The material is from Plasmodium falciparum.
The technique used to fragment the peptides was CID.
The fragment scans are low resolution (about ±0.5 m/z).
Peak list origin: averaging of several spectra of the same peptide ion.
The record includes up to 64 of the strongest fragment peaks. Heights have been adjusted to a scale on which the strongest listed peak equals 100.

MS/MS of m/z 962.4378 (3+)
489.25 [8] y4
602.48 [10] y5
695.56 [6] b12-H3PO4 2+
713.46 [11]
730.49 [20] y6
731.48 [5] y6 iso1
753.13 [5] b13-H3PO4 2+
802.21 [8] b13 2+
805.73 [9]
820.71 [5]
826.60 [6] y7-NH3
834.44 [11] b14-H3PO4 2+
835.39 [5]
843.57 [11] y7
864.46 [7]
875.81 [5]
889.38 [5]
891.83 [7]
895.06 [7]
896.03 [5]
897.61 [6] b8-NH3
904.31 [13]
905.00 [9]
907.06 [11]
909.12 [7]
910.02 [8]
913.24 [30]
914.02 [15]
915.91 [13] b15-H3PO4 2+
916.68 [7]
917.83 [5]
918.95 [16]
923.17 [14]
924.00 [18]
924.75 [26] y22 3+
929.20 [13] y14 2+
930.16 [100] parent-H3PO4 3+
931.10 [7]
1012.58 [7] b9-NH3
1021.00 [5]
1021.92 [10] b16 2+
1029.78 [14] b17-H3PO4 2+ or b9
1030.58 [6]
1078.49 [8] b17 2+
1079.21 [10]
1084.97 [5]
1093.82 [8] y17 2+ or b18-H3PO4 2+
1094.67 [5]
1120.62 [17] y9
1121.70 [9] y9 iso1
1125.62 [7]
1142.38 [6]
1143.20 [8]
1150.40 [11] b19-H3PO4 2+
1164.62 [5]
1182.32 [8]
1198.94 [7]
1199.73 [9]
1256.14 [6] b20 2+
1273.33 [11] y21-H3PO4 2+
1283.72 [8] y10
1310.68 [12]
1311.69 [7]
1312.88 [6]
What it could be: {"NKSIKEDVDYT[Phospho]NDYYNIQLNNNK": "leaning, 65%", "NKS[Phospho]IKEDVDYTNDYYNIQLNNNK": "doubtful, 35%"}
These differ only in where the modification sits.
From protein: Eukaryotic translation initiation factor 2-alpha kinase PK4 (PK4, C6KTB8)
Organism: Plasmodium falciparum